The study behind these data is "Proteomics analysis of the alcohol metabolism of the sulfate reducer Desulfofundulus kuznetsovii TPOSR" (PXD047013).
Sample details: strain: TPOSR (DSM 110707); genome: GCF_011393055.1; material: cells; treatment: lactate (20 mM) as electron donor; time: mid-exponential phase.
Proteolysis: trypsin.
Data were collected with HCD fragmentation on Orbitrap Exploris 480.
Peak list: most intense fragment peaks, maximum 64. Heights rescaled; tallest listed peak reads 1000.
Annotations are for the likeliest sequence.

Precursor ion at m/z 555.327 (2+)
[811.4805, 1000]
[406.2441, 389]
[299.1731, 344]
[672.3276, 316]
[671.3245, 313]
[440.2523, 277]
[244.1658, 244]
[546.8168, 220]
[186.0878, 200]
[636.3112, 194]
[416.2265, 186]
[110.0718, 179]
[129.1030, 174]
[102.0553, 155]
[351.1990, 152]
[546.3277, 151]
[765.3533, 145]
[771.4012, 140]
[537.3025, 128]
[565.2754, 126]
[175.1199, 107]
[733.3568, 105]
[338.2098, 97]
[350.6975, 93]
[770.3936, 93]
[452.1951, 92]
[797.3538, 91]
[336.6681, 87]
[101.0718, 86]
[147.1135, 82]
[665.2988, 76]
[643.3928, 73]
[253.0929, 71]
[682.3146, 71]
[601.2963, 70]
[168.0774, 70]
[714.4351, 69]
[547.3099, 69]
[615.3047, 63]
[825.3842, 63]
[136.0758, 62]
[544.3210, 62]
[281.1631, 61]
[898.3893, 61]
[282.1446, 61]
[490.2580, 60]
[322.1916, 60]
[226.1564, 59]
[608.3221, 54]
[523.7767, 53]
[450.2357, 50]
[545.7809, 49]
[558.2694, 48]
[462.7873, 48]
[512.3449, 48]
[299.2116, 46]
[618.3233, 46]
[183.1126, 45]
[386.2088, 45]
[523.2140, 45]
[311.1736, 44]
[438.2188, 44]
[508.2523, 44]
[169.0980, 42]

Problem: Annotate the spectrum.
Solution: {"y_8": 811.4805, "y_8^2": 406.2441, "b_3": 299.1731, "prec-NH3^2": 546.8168, "b_2": 186.0878, "y_4": 416.2265, "prec-H2O^2": 546.3277, "y_1": 175.1199, "a_1": 101.0718, "y_6": 643.3928, "b_2-H2O": 168.0774, "y_7": 714.4351, "y_5": 544.3210, "b_3-H2O": 281.1631, "b_3-NH3": 282.1446, "internal-KP": 226.1564, "b_5-NH3": 450.2357, "y_9^2": 462.7873, "internal-PA": 169.0980}

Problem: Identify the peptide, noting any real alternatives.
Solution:
1) QGIPAVKPGSR (99%)
Another precursor seems to contribute: IAHDAGAETDQYM[+15.9949]PK, 3+, precursor 554.92. Ions: y_1 147.1135, y_2 244.1658, b_5 508.2523, b_6 565.2754, b_7 636.3112, b_8 765.3533, y_6 797.3538